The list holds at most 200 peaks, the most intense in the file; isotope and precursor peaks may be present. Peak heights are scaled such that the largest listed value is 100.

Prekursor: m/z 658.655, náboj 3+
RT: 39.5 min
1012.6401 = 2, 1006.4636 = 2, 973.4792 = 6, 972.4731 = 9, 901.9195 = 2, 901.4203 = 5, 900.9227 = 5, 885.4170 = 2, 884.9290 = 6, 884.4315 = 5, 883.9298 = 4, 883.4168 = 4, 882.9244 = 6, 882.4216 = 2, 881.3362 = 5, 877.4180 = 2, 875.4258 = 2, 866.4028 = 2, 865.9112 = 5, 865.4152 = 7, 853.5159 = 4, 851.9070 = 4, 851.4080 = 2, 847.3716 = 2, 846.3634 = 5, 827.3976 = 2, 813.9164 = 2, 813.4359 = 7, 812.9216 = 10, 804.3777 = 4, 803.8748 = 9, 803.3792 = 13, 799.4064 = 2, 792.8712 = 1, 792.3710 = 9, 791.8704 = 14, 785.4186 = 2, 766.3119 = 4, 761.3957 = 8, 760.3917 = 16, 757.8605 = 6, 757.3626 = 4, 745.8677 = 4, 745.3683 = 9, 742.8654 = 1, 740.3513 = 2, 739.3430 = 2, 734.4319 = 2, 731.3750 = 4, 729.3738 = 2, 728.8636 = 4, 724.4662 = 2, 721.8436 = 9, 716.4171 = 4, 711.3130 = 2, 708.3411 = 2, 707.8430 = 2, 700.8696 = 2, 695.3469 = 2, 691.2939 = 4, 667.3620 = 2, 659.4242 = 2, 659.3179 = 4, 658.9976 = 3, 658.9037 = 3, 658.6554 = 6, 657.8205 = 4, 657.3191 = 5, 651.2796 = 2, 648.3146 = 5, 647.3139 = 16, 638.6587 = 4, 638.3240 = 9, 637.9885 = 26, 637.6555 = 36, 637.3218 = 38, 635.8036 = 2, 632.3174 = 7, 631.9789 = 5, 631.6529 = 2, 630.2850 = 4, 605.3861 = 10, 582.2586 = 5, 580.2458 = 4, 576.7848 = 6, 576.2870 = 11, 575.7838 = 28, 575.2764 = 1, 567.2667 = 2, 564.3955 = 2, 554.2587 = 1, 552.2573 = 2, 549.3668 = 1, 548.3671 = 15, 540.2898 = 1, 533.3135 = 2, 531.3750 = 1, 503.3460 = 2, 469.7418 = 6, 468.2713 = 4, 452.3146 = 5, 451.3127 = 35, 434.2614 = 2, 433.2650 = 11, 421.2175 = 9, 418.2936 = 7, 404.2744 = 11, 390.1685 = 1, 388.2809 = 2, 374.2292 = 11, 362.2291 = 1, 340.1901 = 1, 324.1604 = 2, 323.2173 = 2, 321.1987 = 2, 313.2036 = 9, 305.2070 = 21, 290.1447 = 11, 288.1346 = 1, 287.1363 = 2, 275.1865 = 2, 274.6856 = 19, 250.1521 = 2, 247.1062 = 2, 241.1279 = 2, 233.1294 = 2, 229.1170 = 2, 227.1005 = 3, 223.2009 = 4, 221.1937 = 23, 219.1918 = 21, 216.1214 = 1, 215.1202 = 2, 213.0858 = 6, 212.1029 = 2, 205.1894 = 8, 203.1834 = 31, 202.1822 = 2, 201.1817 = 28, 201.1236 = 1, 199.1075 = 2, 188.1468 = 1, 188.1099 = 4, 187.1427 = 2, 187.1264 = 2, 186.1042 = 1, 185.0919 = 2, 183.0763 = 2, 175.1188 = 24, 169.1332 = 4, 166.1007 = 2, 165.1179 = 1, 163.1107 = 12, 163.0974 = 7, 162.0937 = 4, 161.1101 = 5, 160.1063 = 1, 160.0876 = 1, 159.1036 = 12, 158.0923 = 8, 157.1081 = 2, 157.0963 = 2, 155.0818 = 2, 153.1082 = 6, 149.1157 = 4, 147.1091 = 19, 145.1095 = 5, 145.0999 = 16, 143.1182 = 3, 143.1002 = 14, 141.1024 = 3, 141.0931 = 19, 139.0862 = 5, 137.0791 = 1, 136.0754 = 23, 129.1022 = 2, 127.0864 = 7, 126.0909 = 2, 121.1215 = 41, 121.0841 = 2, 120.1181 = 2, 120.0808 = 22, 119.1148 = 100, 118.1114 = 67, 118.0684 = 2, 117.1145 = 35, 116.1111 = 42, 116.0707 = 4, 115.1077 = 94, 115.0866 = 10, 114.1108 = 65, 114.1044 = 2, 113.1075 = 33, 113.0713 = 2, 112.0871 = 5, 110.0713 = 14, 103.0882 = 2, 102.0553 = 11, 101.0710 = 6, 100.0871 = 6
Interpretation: (itraq8)-QC(mmts)LSRPDIPEYM(ox)R
Certainty: 60%
Close rivals: none in contention
Observed mass: 1972.943 Da
Peaks accounted for:
  119.11 tag reporter
  115.11 tag reporter
  118.11 tag reporter
  114.11 tag reporter
  116.11 tag reporter
  121.12 tag reporter
  637.32 precursor-CH4SO 3+
  637.66 precursor-CH4SO 3+ iso1
  117.11 tag reporter
  113.11 tag reporter
  575.78 b7 2+
  637.99 precursor-CH4SO 3+ iso2
  175.12 y1
  136.08 immonium Y
  305.21 cleaved tag
  760.39 y6-CH4SO
  576.29 b7 2+ iso1
  433.27 b1
  102.06 immonium E
  638.32 precursor-CH4SO 3+ iso3
  421.22 y3-CH4SO
  972.47 y8-CH4SO
  745.37 b10 2+
  158.09 y1-NH3
  761.40 y6-CH4SO iso1
  632.32 b8 2+
  101.07 immonium Q
  973.48 y8-CH4SO iso1
  469.74 b5 2+
  576.78 b7 2+ iso2
  112.09 immonium R-NH3
  582.26 b2
  745.87 b10 2+ iso1
  695.35 b3
  667.36 a3
  157.11 y1-H2O
  114.10 tag reporter
  711.31 y5
  120.12 tag reporter
  567.27 b7-NH3 2+
  554.26 a2
  137.08 immonium Y iso1

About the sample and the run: Sample: Trichinella pseudospiralis. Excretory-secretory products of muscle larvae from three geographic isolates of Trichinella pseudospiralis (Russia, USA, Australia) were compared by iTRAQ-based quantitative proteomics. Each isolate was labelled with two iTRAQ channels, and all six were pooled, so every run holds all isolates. The sample: material: excretory-secretory products of muscle larvae; time: muscle larva stage; isolates mixed: USA, Australia, Russia (2 channels each). The proteins had been digested by trypsin. Acquisition instrument: Q Exactive.